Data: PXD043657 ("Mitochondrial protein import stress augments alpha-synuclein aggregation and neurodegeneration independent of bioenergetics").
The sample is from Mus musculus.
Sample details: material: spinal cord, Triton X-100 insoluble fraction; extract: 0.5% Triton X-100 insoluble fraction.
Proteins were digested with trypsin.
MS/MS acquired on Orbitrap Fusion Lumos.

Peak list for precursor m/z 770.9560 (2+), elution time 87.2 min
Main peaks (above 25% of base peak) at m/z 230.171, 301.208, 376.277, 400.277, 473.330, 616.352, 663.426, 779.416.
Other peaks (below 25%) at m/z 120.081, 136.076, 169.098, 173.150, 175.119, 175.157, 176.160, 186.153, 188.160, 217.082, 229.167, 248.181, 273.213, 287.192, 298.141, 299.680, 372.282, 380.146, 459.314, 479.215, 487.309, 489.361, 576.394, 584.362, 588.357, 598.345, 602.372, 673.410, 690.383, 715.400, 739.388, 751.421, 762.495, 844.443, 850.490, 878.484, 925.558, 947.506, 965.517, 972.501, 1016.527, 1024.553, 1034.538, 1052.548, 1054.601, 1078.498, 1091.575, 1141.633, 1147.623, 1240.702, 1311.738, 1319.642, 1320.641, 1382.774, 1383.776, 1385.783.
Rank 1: [TMT6plex]-AVSEYVSSIK[TMT6plex]
Confidence in the match: 0.99
Modifications: a TMT 6/10/11-plex tag on the N-terminus and a TMT 6/10/11-plex tag on K10
Error: +3.9 ppm
Matched intensity: 78%
From protein: Constitutive coactivator of PPAR-gamma-like protein 2 (Fam120c, Q8C3F2)
Protein positions: 356-365
Species: Mus musculus
Precursor neutral mass: 1539.897 Da
Labelled peaks: immonium Y 136.076; internal-SE 217.082; cleaved tag 230.171; a1 273.213; b1 301.208; a2 372.282; y1 376.277; internal-SEY 380.146; b2 400.277; a3 459.314; internal-VSEY 479.215; b3 487.309; y2 489.361; y3 576.394; a4 588.357; b4-H2O 598.345; b4 616.352; y4 663.426; a5 751.421; y5 762.495; b5 779.416; a6 850.490; b6 878.484; y6 925.558; b7-H2O 947.506; b7 965.517; a8 1024.553; b8-H2O 1034.538; b8 1052.548; y7 1054.601; y8 1141.633; b9-H2O 1147.623; y9 1240.702